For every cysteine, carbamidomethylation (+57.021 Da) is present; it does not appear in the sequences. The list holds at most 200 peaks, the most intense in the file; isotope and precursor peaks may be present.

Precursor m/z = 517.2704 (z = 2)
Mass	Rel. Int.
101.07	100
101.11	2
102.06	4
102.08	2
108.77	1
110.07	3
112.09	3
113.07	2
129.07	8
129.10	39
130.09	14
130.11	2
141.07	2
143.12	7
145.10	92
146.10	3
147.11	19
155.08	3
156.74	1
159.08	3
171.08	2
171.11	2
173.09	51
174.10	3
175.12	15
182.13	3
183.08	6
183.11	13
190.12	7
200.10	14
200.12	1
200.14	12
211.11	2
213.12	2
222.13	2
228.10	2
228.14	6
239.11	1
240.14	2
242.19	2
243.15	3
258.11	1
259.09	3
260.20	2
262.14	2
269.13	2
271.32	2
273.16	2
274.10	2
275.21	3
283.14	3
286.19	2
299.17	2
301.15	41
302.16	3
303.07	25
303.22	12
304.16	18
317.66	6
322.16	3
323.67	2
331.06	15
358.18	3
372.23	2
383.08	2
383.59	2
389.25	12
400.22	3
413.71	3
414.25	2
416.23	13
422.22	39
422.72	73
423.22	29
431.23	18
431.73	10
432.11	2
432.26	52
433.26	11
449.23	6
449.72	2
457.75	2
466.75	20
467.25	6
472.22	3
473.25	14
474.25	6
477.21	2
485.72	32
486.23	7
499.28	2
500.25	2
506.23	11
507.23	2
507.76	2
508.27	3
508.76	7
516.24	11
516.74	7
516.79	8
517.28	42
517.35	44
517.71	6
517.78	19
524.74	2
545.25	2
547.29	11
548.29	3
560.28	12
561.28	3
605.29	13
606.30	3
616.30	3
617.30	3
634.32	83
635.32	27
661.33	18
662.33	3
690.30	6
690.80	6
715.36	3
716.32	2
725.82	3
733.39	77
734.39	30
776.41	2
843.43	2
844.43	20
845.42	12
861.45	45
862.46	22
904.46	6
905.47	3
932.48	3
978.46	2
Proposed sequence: TAQVSDERK
Confidence: almost certain, 99%
PTMs: none; Elemental formula: C41H72N14O17; Monoisotopic mass: 1032.5200 Da; Mass error: +6.1 ppm; Bonds covered: 8 of 8; Observed mass: 1032.526 Da; Order not shown by the fragments: none
Assignments:
101.07 immonium Q
101.11 immonium K
102.06 immonium E
102.08 immonium Q M+1
112.09 immonium R-NH3
129.10 y1-H2O
130.09 y1-NH3
130.11 y1-H2O M+1
145.10 a2
146.10 a2 M+1
147.11 y1
155.08 b2-H2O
173.09 b2
174.10 b2 M+1
200.10 AQ internal
200.14 QV-CO internal
228.14 QV internal
273.16 a3
283.14 b3-H2O
286.19 y2-NH3
299.17 AQV internal
301.15 b3
302.16 b3 M+1
303.22 y2
317.66 y5^2+
372.23 a4
400.22 b4
422.22 y7-H2O^2+
422.72 y7-NH3^2+
423.22 y7-NH3^2+ M+1
431.23 y7^2+
431.73 y7^2+ M+1
432.26 y3
433.26 y3 M+1
457.75 y8-H2O^2+
466.75 y8^2+
467.25 y8^2+ M+1
508.27 precursor-H2O^2+
547.29 y4
548.29 y4 M+1
616.30 y5-H2O
617.30 y5-H2O M+1
634.32 y5
635.32 y5 M+1
733.39 y6
734.39 y6 M+1
844.43 y7-NH3
845.42 y7-NH3 M+1
861.45 y7
862.46 y7 M+1
932.48 y8

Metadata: Source organism: Homo sapiens. Recorded for this sample: material: cell line; strain: IOSE397. The digesting enzyme was trypsin. Fragmentation used: HCD.